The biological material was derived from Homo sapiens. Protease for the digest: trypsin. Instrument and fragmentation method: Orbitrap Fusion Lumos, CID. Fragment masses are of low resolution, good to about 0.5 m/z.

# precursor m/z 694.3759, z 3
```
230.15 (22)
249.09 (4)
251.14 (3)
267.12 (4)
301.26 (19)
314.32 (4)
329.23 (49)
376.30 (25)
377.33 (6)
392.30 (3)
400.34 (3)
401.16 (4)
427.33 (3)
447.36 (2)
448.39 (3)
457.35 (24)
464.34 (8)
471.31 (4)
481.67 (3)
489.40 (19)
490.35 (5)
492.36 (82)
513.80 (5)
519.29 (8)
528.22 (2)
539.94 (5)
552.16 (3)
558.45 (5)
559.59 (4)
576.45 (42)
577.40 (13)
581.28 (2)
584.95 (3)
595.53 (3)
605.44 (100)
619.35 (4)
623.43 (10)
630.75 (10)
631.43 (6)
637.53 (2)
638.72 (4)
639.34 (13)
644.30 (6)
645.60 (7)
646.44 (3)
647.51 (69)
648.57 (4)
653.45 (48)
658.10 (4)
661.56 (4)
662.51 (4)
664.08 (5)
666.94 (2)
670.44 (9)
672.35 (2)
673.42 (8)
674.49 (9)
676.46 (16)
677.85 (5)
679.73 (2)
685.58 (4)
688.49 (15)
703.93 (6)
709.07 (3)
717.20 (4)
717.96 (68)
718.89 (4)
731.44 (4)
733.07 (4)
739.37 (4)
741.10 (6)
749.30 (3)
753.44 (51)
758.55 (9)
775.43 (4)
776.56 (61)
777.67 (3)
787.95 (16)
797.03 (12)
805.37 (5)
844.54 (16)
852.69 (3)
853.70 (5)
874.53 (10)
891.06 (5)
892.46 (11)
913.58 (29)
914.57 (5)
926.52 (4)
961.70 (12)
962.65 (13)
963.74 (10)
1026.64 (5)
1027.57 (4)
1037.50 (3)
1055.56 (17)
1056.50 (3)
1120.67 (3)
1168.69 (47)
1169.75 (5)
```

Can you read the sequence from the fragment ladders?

The neutral mass calculated from the precursor m/z 694.3759 and charge 3+ is 2080.106 Da.

With water plus a proton (19.018) as the starting point, the y ladder from the C-terminus reads:
y1 376.30: +357.28 = K(+229.16)
y2 489.40: +113.10 = L/I
y3 576.45: +87.05 = S
y4 647.51: +71.06 = A
y5 776.56: +129.05 = E
y6 913.58: +137.02 = H
y7 1026.64: +113.06 = L/I
What remains between the final y ion and the whole peptide (MH+)? 1054.47 = residues not identified by this step

b ions read from the N-terminal end; the starting point is a proton (1.007):
b1 301.26: +300.25 = A with the terminal +229.16
b2 400.34: +99.08 = V
b3 471.31: +70.97 = A
b 805.37: +334.06 = residues not identified by this step
b 892.46: +87.09 = S
b 1055.56: +163.10 = Y
b 1168.69: +113.13 = L/I

Together the steps give (+229.16)-AVA[334.06 Da]SYLHEASLK(+229.16), with each open stretch written as its mass. Read L as L or I.

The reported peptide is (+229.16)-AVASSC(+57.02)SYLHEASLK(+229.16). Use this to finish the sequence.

The gap of 334.06 is SSC(+57.02), calculated 334.095.
Calculated mass 2080.103 Da; observed 2080.106 Da.

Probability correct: 99%
Fragment matches:
647.51	y(4)+
717.96	b(11)++
776.56	y(5)+
753.44	b(12)++
653.45	b(10)++
1168.69	b(9)+
576.45	y(3)+
913.58	y(6)+
376.30	y(1)+
457.35	y(6)++
489.40	y(2)+
301.26	b(1)+
1055.56	b(8)+
787.95	b(13)-H2O++
844.54	b(14)-H2O++
688.49	precursor-H2O+++
577.40	y(3)+ M+1
639.34	y(9)++
797.03	b(13)++ or y(12)-H2O++
892.46	b(7)+
758.55	y(5)-H2O+
519.29	b(8)-H2O++
377.33	y(1)+ M+1
1169.75	b(9)+ M+1
891.06	y(14)++
805.37	b(6)+
1026.64	y(7)+
490.35	y(2)+ M+1
914.57	y(6)+ M+1
648.57	y(4)+ M+1
471.31	b(3)+
777.67	y(5)+ M+1
595.53	y(8)++
1056.50	b(8)+ M+1
400.34	b(2)+
1037.50	b(8)-H2O+